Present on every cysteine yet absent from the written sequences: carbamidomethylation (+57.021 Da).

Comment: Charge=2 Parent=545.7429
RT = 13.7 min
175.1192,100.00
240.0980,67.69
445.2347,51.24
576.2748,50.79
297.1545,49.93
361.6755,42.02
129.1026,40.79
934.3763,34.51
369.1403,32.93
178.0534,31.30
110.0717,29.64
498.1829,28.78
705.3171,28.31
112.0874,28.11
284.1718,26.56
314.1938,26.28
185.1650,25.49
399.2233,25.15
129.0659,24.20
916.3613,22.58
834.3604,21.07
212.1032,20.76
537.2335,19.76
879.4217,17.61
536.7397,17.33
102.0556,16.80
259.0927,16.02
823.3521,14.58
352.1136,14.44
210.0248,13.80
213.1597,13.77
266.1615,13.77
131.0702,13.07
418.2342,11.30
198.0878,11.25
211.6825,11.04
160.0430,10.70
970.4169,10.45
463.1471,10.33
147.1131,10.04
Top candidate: [Gln->pyro-Glu]-QQEEMMRR - confident
Elemental formula: C42H71N15O15S2; Precursor error: +1.6 ppm; Intensity explained: 62%; Backbone bonds with an ion: 4 of 7; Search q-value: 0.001; From protein: Non-POU domain-containing octamer-binding protein (NONO, Q15233); Residues: 358-365; Neutral mass: 1089.471 Da; Order not fixed by the main ion series: Q1-Q2, M5-R7
Fragment ions: 175.12 -> y1, 297.15 -> y4++, 361.68 -> y5++, 240.10 -> b2, 369.14 -> b3, 498.18 -> b4, 916.36 -> b7, 314.19 -> y2-NH3, 445.23 -> y3-NH3, 576.27 -> y4-NH3, 705.32 -> y5-NH3, 834.36 -> y6-NH3, 352.11 -> b3-NH3, 212.10 -> a2, 536.74 -> precursor-H2O++, 537.23 -> precursor-NH3++, 259.09 -> int(EE), 102.06 -> imm E, 112.09 -> imm R-NH3

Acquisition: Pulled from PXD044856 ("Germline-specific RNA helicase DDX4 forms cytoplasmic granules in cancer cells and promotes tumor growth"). Derived from Homo sapiens. Experimental condition: treatment: anti-DDX4 immunoprecipitation; extract: immunoprecipitate. For digestion, trypsin was used. For these measurements the instrument was LTQ Orbitrap Elite and fragmentation was done by HCD.